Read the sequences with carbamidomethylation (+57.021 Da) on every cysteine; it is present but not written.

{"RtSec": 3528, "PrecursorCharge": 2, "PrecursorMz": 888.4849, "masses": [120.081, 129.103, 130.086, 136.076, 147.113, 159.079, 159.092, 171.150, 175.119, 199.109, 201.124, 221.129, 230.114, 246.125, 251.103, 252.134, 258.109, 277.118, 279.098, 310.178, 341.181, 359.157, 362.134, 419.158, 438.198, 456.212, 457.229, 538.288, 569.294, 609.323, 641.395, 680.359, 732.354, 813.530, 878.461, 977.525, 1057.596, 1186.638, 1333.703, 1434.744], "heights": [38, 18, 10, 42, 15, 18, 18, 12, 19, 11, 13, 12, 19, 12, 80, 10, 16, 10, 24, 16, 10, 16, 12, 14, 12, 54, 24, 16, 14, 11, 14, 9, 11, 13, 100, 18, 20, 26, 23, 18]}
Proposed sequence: IDITFEEDANKLIVR
Match probability: 90%
Alternatives: none
Molecular formula: C79H130N20O26
Precursor mass error: +4.9 ppm
Explained intensity: 20%
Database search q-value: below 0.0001
Order not shown by the fragments: I1-I3, E7-D8, A9-V14
Fragment matches:
mz,ion
120.081,imm. F
175.119,y1
201.124,a2
813.530,y7
1057.596,y9
1186.638,y10
1333.703,y11
1434.744,y12
Likely also present: DYTGAEYVPTAADLYK/2 at m/z 888.92, with y1 147.113, b2 279.098, y4 538.288, y5 609.323, y6 680.359, y8 878.461, y9 977.525

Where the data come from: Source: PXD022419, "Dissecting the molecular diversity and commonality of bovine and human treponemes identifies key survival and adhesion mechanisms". Conditions of this sample: material: cell pellet. Proteins were cut into peptides with trypsin. Measurements were performed with Q Exactive as the instrument.